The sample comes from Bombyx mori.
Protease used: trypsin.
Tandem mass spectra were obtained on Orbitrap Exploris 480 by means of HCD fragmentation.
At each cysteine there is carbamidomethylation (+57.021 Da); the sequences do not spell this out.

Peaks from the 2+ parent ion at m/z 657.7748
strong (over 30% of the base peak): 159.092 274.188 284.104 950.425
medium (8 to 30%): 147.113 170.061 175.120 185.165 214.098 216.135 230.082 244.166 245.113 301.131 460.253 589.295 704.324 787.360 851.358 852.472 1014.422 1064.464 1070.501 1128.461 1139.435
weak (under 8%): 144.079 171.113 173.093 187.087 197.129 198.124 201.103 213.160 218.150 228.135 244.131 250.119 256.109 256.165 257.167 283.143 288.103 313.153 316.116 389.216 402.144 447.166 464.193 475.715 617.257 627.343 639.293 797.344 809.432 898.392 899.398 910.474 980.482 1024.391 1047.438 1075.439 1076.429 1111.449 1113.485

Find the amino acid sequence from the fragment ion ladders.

The precursor's neutral mass is 1313.535 Da, given m/z 657.7748 and charge 2+.

y series, C-terminal residue first, counted from water plus a proton (19.018):
y1 175.120: +156.102 = R
y2 274.188: +99.068 = V
y3 389.216: +115.028 = D
y4 460.253: +71.037 = A
y5 589.295: +129.042 = E
y6 704.324: +115.029 = D
y7 851.358: +147.034 = M(+15.99)
y8 1014.422: +163.064 = Y
y9 1128.461: +114.039 = N
Step from the final y ion to the whole peptide (MH+): 186.08 = W

b series | from N-terminus | start H+ (1.007):
b2 301.131: +300.124 = a gap that may be H + Y, or N + W (this step gives no order)
b3 464.193: +163.062 = Y

The assignment is WNYM(+15.99)DEADVR, and calculation gives its mass as 1313.535 Da.

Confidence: 99%
Annotated peaks: 175.120 is y1 | 274.188 is y2 | 389.216 is y3 | 460.253 is y4 | 589.295 is y5 | 704.324 is y6 | 851.358 is y7 | 1014.422 is y8 | 1128.461 is y9 | 301.131 is b2 | 464.193 is b3 | 787.360 is y7-CH4SO | 950.425 is y8-CH4SO | 1064.464 is y9-CH4SO | 1111.449 is y9-NH3 | 284.104 is b2-NH3 | 447.166 is b3-NH3 | 1076.429 is b9-CH4SO | 316.116 is int(DEA) | 159.092 is imm. W